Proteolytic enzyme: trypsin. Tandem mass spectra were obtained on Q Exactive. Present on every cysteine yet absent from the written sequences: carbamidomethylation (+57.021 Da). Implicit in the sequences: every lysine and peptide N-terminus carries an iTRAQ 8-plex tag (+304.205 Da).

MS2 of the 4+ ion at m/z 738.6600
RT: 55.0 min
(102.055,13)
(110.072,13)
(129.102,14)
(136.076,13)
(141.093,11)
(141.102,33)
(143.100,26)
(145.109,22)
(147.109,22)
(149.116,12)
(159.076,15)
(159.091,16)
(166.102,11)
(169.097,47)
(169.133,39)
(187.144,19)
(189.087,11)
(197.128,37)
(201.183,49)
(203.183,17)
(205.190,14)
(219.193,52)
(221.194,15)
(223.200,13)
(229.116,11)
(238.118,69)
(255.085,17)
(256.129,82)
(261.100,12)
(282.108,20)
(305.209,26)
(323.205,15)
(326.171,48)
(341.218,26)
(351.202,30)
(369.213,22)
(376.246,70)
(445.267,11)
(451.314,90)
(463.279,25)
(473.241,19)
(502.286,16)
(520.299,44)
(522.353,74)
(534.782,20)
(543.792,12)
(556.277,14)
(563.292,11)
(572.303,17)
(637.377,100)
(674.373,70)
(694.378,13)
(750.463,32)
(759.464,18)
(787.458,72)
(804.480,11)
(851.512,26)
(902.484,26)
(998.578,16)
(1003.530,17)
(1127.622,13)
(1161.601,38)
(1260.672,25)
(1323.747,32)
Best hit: ASGPGLN[+0.9840]TTGVPASLPVEFTIDAK [very strong, 99%]
Mods: deamidation on N7
Calculated monoisotopic mass: 2950.6113 Da
Precursor mass error: -0.1 ppm
Share of listed intensity explained: 69%
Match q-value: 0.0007
Measured neutral mass: 2950.611 Da
Order not fixed by the main ion series: P4-G5, T9-G10, P12-L15, P16-V17
Assigned peaks: y(1) (451.314); y(2) (522.353); y(3) (637.377); y(4) (750.463); y(5) (851.512); y(6) (998.578); y(7) (1127.622); y(9) (1323.747); b(1) (376.246); b(2) (463.279); b(3) (520.299); b(5) (674.373); b(6) (787.458); b(7) (902.484); b(8) (1003.530); b(10) (1161.601); b(11) (1260.672); b(2)-H2O (445.267); b(3)-H2O (502.286); a(6) (759.464); PA-CO internal (141.102); TG internal (159.076); PA internal (169.097); VP-CO internal (169.133); VP internal (197.128); LN[+0.9840] internal (229.116); PAS-H2O internal (238.118); PAS internal (256.129); PVE internal (326.171); PASL internal (369.213); PVEF internal (473.241); Imm-E (102.055); intact tag (305.209)